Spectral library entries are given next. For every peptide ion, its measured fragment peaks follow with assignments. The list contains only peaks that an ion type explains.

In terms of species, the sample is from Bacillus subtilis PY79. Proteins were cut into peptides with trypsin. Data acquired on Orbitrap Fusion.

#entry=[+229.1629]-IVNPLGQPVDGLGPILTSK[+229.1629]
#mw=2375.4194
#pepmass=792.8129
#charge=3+
Mass | Relative intensity | assignment
:-: | :-: | :-:
556.368 | 100 | b3
951.586 | 70 | b7
230.171 | 69 | whole tag
564.358 | 54 | y3
1114.705 | 46 | y9
677.442 | 42 | y4
376.277 | 38 | y1
944.601 | 38 | y7
887.579 | 30 | y6
463.310 | 29 | y2
766.506 | 28 | b5
823.527 | 28 | b6
343.256 | 23 | b1
442.325 | 23 | b2
653.422 | 21 | b4
//
How sure: high

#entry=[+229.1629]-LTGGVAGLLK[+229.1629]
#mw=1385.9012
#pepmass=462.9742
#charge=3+
Mass | Relative intensity | assignment
:-: | :-: | :-:
558.347 | 100 | b4
489.362 | 99 | y2
376.277 | 91 | y1
657.416 | 82 | b5
785.475 | 82 | b7
629.421 | 43 | a5
728.454 | 36 | b6
659.468 | 26 | y4
230.171 | 26 | whole tag
767.463 | 26 | b7-H2O
343.255 | 21 | b1
501.325 | 13 | b3
315.260 | 10 | a1
530.352 | 10 | a4
602.447 | 8 | y3
444.304 | 7 | b2
730.506 | 6 | y5
898.560 | 6 | b8
870.565 | 5 | a8
700.459 | 4 | a6
757.480 | 3 | a7
//
How sure: high

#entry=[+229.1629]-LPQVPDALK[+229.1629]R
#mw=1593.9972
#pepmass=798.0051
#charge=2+
Mass | Relative intensity | assignment
:-: | :-: | :-:
1252.762 | 100 | y9
230.171 | 99 | whole tag
315.261 | 45 | a1
343.256 | 45 | b1
716.501 | 42 | y4
1595.011 | 40 | parent
928.582 | 32 | y6
626.885 | 18 | y9++
1235.736 | 18 | y9-NH3
911.555 | 16 | y6-NH3
226.119 | 15 | internal PQ
568.368 | 12 | b3
699.475 | 10 | y4-NH3
175.119 | 8 | y1
667.437 | 7 | b4
1027.649 | 7 | y7
325.188 | 7 | internal PQV
754.470 | 6 | internal PDALK[+229.1629]
639.442 | 6 | a4
789.495 | 4 | parent-NH3++
879.518 | 4 | b6
540.373 | 4 | a3
//
How sure: high